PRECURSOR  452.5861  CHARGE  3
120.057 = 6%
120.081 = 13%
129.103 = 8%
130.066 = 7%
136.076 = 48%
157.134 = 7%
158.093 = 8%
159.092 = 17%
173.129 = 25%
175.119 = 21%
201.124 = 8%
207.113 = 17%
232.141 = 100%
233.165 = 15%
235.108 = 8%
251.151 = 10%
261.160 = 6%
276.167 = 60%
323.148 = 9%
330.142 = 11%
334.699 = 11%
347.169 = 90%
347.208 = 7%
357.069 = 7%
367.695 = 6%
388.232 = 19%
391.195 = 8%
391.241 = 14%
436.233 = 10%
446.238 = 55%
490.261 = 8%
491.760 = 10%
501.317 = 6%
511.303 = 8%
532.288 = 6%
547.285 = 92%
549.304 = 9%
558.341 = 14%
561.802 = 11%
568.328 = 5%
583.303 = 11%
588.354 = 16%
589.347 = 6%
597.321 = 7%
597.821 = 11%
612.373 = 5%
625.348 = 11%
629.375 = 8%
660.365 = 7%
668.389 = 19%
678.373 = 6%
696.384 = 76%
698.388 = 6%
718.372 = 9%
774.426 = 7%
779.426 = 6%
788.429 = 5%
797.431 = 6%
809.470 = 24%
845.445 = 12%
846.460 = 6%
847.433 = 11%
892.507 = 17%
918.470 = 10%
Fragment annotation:
175.119,y1+
232.141,y2+
347.169,y3+
446.238,y4+
547.285,y5+
660.365,y6+
788.429,y8+
845.445,y9+
491.760,y10++
261.160,b2+
511.303,b4+
568.328,b5+
625.348,b6+
696.384,b7+
809.470,b8+
158.093,y1-NH3+
330.142,y3-NH3+
678.373,b7-H2O+
892.507,b9-H2O+
233.165,a2+
668.389,a7+
173.129,internal TV-CO
201.124,internal TV
251.151,internal LH
323.148,internal HGGA
120.081,imm F
Peptide: LFLHGGAITVN[+0.9840]GR
Reliability: 0.99
PTMs: deamidation on N11 | Monoisotopic mass: 1354.7357 Da | Precursor mass error: +0.5 ppm | Intensity explained: 60% | Bond coverage: 11 of 12 | Observed mass: 1354.736 Da

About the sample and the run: The sample was digested using trypsin. Acquisition: HCD on Q Exactive.